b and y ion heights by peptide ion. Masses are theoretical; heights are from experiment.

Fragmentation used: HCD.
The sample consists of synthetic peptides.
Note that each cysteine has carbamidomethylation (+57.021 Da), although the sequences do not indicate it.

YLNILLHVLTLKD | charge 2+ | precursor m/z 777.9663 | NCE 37
262.140 622 y2
277.155 820 b2
375.224 140 y3
391.198 999 b3
413.245 16 y7(2+)
434.258 43 b7(2+)
469.787 13 y8(2+)
476.271 300 y4
483.792 12 b8(2+)
504.282 239 b4
589.356 245 y5
617.366 150 b5
639.893 13 y11(2+)
688.424 141 y6
730.450 80 b6
825.483 296 y7
867.509 227 b7
938.567 234 y8
966.577 240 b8
1051.651 196 y9
1079.661 89 b9
1164.735 62 y10
1180.709 35 b10
1278.778 92 y11

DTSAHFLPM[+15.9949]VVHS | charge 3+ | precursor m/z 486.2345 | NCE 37
217.082 195 b2
243.109 999 y2
342.177 267 y3
343.171 236 y6(2+)
386.685 18 b7(2+)
441.246 203 y4
512.210 408 b5
541.776 29 y9(2+)
588.281 121 y5
659.278 296 b6
685.334 367 y6
772.362 129 b7
798.418 49 y7
945.486 50 y8

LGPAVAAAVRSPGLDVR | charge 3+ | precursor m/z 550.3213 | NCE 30
171.113 179 b2
175.119 174 y1
268.166 190 b3
274.187 737 y2
280.164 23 y5(2+)
339.203 145 b4
438.271 88 b5
450.257 56 y8(2+)
499.791 55 y9(2+)
535.309 146 y10(2+)
570.828 345 y11(2+)
606.346 999 y12(2+)
655.881 622 y13(2+)
656.373 509 y6
691.399 512 y14(2+)
739.926 296 y15(2+)
768.436 603 y16(2+)

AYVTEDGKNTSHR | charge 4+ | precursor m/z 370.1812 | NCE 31
175.119 338 y1
235.108 155 b2
267.144 49 y7(3+)
312.178 168 y2
371.701 61 y6(2+)
382.183 64 y10(3+)
399.210 196 y3
400.212 410 y7(2+)
457.726 522 y8(2+)
500.258 266 y4
522.247 309 y9(2+)
564.266 187 b5
572.771 999 y10(2+)
614.300 581 y5
742.395 55 y6
799.417 141 y7
914.444 206 y8

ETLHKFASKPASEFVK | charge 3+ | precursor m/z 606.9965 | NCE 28
147.113 368 y1
246.181 76 y2
389.211 740 y7(2+)
393.250 44 y3
453.258 91 y8(2+)
481.241 72 b4
521.788 412 b9(2+)
522.292 235 y4
570.314 42 b10(2+)
605.827 102 y11(2+)
605.833 102 b11(2+)
609.324 169 y5
609.336 169 b5
669.874 119 y12(2+)
680.361 131 y6
738.404 240 y13(2+)
777.414 999 y7
787.404 70 b14(2+)
794.946 136 y14(2+)
836.938 81 b15(2+)
845.470 59 y15(2+)
914.473 69 b8
1042.568 101 b9

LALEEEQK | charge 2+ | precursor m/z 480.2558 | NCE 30
147.113 34 y1
185.128 457 b2
275.171 126 y2
298.213 38 b3
388.195 108 y6(2+)
404.214 68 y3
423.714 7 y7(2+)
427.255 5 b4
533.257 247 y4
662.299 429 y5
775.383 999 y6
846.420 589 y7

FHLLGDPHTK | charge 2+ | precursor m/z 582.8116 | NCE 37
147.113 41 y1
248.160 122 y2
285.135 999 b2
385.219 107 y3
398.219 370 b3
459.235 10 b8(2+)
482.272 617 y4
509.277 21 y9(2+)
511.303 24 b4
568.324 8 b5
597.299 9 y5
654.321 36 y6
683.351 62 b6
767.405 99 y7
780.404 10 b7
880.489 112 y8

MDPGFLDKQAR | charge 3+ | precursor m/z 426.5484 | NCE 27
175.119 16 y1
187.611 2 y3(2+)
246.156 19 y2
247.075 111 b2
251.658 15 y4(2+)
309.172 7 y5(2+)
365.714 16 y6(2+)
374.215 37 y3
401.149 1 b4
439.248 62 y7(2+)
467.759 142 y8(2+)
502.310 69 y4
516.285 999 y9(2+)
548.217 1 b5
573.799 76 y10(2+)
617.337 76 y5
730.421 60 y6
877.489 22 y7
934.510 42 y8

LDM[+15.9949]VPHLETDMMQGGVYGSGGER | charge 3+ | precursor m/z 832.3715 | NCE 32
175.119 154 y1
229.118 32 b2
376.154 109 b3
418.204 46 y4
475.222 29 b4
505.237 54 y5
562.258 650 y6
584.271 189 b10(2+)
709.334 32 b6
725.321 964 y7
822.418 43 b7
824.390 234 y8
881.411 378 y9
938.433 999 y10
951.460 56 b8
967.428 35 b17(2+)
1039.455 36 b19(2+)
1052.508 54 b9
1066.491 349 y11
1167.535 251 b10
1298.576 319 b11
1429.616 103 b12

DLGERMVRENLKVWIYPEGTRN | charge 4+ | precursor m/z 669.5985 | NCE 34
133.061 74 y1
229.118 112 b2
289.162 8 y2
337.167 416 y6(2+)
390.210 11 y3
418.698 77 y7(2+)
447.231 213 y4
479.250 11 b8(2+)
514.280 23 b13(3+)
543.772 10 b9(2+)
576.274 183 y5
600.793 24 b10(2+)
614.001 46 b15(3+)
657.335 57 b11(2+)
668.356 41 b16(3+)
673.326 999 y6
721.383 155 b12(2+)
770.917 98 b13(2+)
795.425 9 y13(2+)
796.411 18 b20(3+)
797.418 11 y19(3+)
836.390 198 y7
863.956 107 b14(2+)
920.499 74 b15(2+)
949.474 32 y8
1002.030 68 b16(2+)

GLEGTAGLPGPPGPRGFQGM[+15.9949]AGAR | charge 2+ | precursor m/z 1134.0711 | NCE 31
171.113 135 b2
175.119 833 y1
303.178 174 y3
357.177 173 b4
374.215 340 y4
529.262 151 b6
586.283 189 b7
707.854 287 y14(2+)
736.365 97 y15(2+)
784.891 513 y16(2+)
841.433 93 y17(2+)
853.441 157 b10
873.950 146 b19(2+)
905.462 89 y19(2+)
910.420 93 y9
984.497 999 y21(2+)
1104.568 122 b13
1105.560 113 y23(2+)
1357.722 212 b15